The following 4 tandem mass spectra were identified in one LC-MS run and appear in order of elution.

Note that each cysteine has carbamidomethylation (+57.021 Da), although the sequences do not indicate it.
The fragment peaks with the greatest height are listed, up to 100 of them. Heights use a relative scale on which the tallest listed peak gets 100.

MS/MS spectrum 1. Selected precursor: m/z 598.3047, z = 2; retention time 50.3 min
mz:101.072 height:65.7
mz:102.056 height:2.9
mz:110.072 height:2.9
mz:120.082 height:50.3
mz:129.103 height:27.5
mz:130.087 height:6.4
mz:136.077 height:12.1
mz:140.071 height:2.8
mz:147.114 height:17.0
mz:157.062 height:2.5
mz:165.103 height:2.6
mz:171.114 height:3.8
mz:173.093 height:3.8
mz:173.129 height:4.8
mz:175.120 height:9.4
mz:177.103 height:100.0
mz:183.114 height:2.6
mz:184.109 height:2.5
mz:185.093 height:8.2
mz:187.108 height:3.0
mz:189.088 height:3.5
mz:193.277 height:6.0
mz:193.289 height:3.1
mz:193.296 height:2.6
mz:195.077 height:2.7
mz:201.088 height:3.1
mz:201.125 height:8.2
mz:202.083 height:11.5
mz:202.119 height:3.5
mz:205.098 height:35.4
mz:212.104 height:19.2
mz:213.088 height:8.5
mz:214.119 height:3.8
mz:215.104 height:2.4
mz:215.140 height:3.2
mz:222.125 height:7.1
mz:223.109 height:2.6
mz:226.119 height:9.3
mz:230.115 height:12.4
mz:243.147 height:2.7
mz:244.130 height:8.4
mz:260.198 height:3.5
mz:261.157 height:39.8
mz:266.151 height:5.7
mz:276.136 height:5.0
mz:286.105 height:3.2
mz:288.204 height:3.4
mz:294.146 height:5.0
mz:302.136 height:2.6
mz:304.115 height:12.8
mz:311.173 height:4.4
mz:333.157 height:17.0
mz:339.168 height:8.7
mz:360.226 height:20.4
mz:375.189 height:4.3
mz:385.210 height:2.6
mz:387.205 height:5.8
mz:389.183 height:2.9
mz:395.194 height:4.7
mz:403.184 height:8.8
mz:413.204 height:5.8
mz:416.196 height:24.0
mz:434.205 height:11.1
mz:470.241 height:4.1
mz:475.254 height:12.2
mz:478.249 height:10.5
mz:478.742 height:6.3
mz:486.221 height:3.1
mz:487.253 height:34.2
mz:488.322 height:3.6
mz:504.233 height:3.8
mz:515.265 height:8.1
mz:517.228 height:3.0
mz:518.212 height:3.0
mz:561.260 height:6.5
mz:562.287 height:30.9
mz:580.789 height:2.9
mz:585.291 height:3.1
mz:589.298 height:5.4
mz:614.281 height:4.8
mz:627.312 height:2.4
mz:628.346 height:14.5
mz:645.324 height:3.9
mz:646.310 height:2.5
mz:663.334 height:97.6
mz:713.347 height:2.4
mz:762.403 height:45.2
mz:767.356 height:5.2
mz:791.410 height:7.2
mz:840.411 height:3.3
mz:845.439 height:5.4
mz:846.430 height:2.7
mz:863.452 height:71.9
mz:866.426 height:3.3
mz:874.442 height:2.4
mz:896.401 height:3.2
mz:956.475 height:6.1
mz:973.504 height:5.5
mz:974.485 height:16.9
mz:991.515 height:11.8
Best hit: GFQTVTSDVNK [confident, 99%]
Modified residues: none
Bonds covered: 9 of 10
Measured neutral mass: 1194.595 Da
Fragment assignments:
y1	147.114
y2	261.157
y3	360.226
y4	475.254
y5	562.287
y6	663.334
y7	762.403
y8	863.452
y9	991.515
b2	205.098
b3	333.157
b4	434.205
y1-H2O	129.103
y1-NH3	130.087
y2-H2O	243.147
y2-NH3	244.130
y6-H2O	645.324
y6-NH3	646.310
y8-H2O	845.439
y8-NH3	846.430
y9-H2O	973.504
y9-NH3	974.485
y9-H2O++	487.253
b4-H2O	416.196
b5-H2O	515.265
a2	177.103
precursor-H2O++	589.298
internal TV-CO	173.129
internal TV-H2O	183.114
internal DV-CO	187.108
internal TS	189.088
internal TV	201.125
internal QT-CO	202.119
internal QT-H2O	212.104
internal VN	214.119
internal DV	215.104
internal QT	230.115
internal FQ	276.136
internal TSD-H2O	286.105
internal SDV	302.136
internal TSD	304.115
internal VTSD	403.184
imm Q	101.072
imm F	120.082

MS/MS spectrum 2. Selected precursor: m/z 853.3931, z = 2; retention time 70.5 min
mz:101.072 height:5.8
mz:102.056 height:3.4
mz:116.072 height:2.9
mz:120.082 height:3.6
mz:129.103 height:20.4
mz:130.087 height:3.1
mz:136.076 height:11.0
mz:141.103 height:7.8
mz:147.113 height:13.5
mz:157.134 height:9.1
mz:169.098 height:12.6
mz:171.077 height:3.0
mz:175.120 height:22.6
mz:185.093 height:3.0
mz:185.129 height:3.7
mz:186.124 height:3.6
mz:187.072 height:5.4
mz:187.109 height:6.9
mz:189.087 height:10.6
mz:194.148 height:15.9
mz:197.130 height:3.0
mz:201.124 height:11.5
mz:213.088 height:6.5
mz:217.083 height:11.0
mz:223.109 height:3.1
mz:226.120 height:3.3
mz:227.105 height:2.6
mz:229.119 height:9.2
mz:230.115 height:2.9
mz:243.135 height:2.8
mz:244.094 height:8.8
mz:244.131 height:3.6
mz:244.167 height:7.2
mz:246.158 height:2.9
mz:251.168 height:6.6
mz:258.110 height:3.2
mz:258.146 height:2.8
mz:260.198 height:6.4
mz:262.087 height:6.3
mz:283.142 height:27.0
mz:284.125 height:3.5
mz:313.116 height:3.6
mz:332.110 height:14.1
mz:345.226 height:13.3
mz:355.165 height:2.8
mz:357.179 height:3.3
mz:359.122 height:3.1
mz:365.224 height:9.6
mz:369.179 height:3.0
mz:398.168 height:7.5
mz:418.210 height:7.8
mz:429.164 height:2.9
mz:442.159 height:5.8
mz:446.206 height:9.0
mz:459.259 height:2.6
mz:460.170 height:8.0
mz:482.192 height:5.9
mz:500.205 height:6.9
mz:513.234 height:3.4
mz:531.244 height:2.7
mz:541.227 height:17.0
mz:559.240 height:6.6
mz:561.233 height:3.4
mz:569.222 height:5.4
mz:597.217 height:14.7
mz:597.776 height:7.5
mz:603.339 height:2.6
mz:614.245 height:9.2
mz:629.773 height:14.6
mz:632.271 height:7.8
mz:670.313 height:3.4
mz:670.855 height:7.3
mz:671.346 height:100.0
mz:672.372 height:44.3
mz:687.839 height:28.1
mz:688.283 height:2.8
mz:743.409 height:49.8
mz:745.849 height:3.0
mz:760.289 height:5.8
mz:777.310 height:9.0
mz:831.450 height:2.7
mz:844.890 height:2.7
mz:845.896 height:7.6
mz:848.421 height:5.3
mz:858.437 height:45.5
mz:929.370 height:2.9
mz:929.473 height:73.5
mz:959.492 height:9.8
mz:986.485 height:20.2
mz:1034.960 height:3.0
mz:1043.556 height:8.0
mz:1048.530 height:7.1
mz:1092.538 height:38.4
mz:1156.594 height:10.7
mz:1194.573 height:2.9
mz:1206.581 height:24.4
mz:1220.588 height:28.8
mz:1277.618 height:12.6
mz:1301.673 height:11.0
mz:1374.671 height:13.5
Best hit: SEDPANYADAPTEGIR [confident, 99%]
Modified residues: none
Bonds covered: 11 of 15
Measured neutral mass: 1704.772 Da
Fragment assignments:
y1	175.120
y3	345.226
y6	672.372
y7	743.409
y8	858.437
y9	929.473
y10	1092.538
y11	1206.581
y12	1277.618
y13	1374.671
y13++	687.839
b2	217.083
b3	332.110
b4	429.164
b5	500.205
b6	614.245
b7	777.310
b5-H2O	482.192
b6-NH3	597.217
b7-NH3	760.289
a2	189.087
internal PA-CO	141.103
internal PA	169.098
internal DP-CO	185.093
internal AD	187.072
internal DP	213.088
internal ADA	258.110
internal PAN	283.142
internal DPA	284.125
internal ADAP	355.165
internal DPAN	398.168
internal PANY	446.206
internal PANYAD	632.271
imm E	102.056
imm Y	136.076

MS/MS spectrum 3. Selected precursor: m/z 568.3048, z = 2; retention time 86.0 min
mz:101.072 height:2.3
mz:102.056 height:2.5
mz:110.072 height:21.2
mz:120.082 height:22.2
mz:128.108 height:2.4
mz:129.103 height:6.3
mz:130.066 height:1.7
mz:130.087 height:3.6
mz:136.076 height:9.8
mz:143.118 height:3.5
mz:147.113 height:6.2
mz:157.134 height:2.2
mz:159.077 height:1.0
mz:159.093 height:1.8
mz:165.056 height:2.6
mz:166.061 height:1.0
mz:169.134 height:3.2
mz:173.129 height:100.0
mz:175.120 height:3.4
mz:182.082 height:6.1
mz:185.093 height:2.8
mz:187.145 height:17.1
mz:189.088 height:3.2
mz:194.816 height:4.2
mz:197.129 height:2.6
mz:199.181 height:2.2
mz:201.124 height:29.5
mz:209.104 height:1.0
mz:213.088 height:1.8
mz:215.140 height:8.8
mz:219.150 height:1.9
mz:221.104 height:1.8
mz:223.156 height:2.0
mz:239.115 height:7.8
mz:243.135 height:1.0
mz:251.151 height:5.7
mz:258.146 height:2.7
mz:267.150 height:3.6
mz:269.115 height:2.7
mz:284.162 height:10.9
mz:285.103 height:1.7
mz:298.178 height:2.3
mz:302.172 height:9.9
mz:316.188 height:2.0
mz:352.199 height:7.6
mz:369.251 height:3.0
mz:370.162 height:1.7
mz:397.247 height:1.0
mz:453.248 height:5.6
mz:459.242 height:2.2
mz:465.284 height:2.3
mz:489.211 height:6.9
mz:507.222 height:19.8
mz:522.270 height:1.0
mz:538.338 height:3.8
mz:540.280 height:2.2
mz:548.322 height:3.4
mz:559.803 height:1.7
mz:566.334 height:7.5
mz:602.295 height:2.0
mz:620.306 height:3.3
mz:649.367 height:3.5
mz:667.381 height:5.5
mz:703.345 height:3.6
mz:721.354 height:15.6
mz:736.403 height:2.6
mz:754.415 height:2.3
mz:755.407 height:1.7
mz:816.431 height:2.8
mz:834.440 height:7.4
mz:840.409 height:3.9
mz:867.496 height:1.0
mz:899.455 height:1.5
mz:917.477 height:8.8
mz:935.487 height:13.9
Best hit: SLTLTIHTSY [confident, 99%]
Modified residues: none
Bonds covered: 8 of 9
Measured neutral mass: 1134.595 Da
Fragment assignments:
y1	182.082
y2	269.115
y3	370.162
y4	507.222
y5	620.306
y6	721.354
y7	834.440
y8	935.487
b2	201.124
b3	302.172
b8	867.496
y4-H2O	489.211
y5-H2O	602.295
y6-H2O	703.345
y7-H2O	816.431
y8-H2O	917.477
y8-H2O++	459.242
b3-H2O	284.162
b4-H2O	397.247
a2	173.129
internal LT-CO	187.145
internal TS	189.088
internal LT-H2O	197.129
internal LT	215.140
internal HT-H2O	221.104
internal IH-CO	223.156
internal HT	239.115
internal IH	251.151
internal TLT-H2O	298.178
internal TLT	316.188
internal TIH	352.199
internal TIHT	453.248
internal LTIH	465.284
imm H	110.072
imm Y	136.076

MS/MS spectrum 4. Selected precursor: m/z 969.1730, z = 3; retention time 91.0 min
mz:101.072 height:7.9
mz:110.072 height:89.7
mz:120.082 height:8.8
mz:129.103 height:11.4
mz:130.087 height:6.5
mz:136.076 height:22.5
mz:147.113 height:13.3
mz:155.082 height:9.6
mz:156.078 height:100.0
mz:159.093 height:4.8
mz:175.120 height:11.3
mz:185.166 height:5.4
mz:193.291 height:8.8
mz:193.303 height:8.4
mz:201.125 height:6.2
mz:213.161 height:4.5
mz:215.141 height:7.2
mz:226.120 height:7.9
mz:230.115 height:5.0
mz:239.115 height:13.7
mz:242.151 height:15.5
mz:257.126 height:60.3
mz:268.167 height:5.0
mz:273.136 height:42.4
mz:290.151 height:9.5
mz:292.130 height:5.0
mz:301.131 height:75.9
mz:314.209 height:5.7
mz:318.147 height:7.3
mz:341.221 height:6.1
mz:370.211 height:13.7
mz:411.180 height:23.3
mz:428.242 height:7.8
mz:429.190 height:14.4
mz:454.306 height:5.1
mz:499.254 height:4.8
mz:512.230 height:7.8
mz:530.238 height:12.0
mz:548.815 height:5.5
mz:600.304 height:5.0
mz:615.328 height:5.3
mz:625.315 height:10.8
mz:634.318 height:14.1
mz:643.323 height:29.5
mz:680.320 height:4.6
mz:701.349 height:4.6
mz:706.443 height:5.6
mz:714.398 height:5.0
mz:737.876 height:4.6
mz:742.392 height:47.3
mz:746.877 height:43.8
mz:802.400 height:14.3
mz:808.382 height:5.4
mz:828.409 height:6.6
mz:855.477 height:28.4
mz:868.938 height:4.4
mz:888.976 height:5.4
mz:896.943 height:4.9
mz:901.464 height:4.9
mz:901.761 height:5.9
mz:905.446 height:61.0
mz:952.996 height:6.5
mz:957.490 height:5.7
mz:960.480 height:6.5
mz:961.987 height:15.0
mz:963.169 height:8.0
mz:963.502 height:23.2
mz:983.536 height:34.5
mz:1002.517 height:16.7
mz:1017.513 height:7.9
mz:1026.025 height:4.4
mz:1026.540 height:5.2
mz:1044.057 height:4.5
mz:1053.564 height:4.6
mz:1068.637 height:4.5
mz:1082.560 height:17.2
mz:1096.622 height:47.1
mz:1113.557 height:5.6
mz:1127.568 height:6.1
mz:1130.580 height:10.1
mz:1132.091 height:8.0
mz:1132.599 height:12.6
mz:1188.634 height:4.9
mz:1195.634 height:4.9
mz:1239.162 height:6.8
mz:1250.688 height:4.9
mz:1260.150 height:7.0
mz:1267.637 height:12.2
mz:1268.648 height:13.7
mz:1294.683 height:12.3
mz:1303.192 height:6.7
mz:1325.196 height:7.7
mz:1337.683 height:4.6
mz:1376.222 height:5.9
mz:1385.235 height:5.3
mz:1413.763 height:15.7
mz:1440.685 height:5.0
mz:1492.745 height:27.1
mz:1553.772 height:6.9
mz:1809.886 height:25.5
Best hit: HYQTLVIQLPGYPQHQTVTTTEITH [confident, 99%]
Modified residues: none
Bonds covered: 21 of 24
Measured neutral mass: 2904.497 Da
Fragment assignments:
y1	156.078
y2	257.126
y3	370.211
y4	499.254
y5	600.304
y6	701.349
y7	802.400
y8	901.464
y9	1002.517
y10	1130.580
y11	1267.637
y11++	634.318
y13	1492.745
y13++	746.877
y14++	828.409
y16	1809.886
y16++	905.446
y17++	961.987
y18++	1026.025
y19++	1082.560
y20++	1132.091
y21++	1188.634
y22++	1239.162
y23++	1303.192
b2	301.131
b3	429.190
b4	530.238
b5	643.323
b6	742.392
b7	855.477
b7++	428.242
b8	983.536
b9	1096.622
b9++	548.815
b11	1250.688
b12	1413.763
b22++	1268.648
b23++	1325.196
y2-H2O	239.115
y10-NH3	1113.557
y13-H2O++	737.876
y18-NH3++	1017.513
y23-NH3++	1294.683
y24-NH3++	1376.222
b3-H2O	411.180
b4-H2O	512.230
b5-H2O	625.315
b22-NH3++	1260.150
a2	273.136
a5	615.328
a6	714.398
precursor-H2O+++	963.169
precursor-NH3+++	963.502
internal PG	155.082
internal LV-CO	185.166
internal TV	201.125
internal LV	213.161
internal TL	215.141
internal PQ	226.120
internal QT	230.115
internal IQ	242.151
internal LPG	268.167
internal YQ	292.130
internal TLV	314.209
internal PGY	318.147
internal VIQ	341.221
internal LVIQ	454.306
internal PGYPQH	680.320
imm Q	101.072
imm H	110.072
imm Y	136.076
y20++ isotope	1132.599

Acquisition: Sample from Homo sapiens. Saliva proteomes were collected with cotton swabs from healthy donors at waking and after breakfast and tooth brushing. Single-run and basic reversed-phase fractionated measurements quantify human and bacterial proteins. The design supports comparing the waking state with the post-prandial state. The sample: material: saliva; clinical group: healthy; fraction: 8. The fragmentation method was HCD.